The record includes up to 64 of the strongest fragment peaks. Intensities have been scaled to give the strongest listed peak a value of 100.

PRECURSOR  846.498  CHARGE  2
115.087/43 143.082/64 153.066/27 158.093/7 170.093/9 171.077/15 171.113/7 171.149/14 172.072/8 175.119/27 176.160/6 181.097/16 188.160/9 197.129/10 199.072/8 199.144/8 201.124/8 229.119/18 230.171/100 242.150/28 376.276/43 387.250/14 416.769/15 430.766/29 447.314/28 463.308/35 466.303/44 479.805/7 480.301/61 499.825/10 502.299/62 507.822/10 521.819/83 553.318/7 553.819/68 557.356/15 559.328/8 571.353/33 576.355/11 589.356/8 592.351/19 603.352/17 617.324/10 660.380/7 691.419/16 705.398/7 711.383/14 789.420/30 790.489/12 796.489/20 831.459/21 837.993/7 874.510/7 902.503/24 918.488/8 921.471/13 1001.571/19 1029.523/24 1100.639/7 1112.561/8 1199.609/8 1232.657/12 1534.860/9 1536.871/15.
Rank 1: (+229.16)-TK(+100.02)TEIVVESK(+229.16)
Assignment confidence: good, 90%
Also possible: none close
Mods: a TMT 6/10/11-plex tag on the N-terminus, succinylation on K2 and a TMT 6/10/11-plex tag on K10
Monoisotopic mass: 1690.9759 Da
Bonds covered: 8 of 9
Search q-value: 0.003
From protein: Synemin (Synm, Q70IV5)
Residues whose order the peaks leave open: T1-K2
What each peak is: whole tag (230.171), y1 (376.276), y2 (463.308), b2 (559.328), y3 (592.351), b3 (660.380), y4 (691.419), b4 (789.420), y5 (790.489), a5 (874.510), b5 (902.503), b6 (1001.571), b7 (1100.639)

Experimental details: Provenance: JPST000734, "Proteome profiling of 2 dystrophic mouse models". Sample species: Mus musculus. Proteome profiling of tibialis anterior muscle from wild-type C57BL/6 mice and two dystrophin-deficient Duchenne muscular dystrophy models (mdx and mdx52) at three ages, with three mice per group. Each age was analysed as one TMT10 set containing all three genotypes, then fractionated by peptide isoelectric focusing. Experimental condition: strain: C57BL/6 background; material: tibialis anterior muscle; health: mixed: healthy and Duchenne muscular dystrophy models; multiplexed genotypes: wild type, mdx, mdx52 (3 mice each); fraction: IEF fraction 33. The digestion used trypsin. MS/MS on Q Exactive, fragmentation by HCD.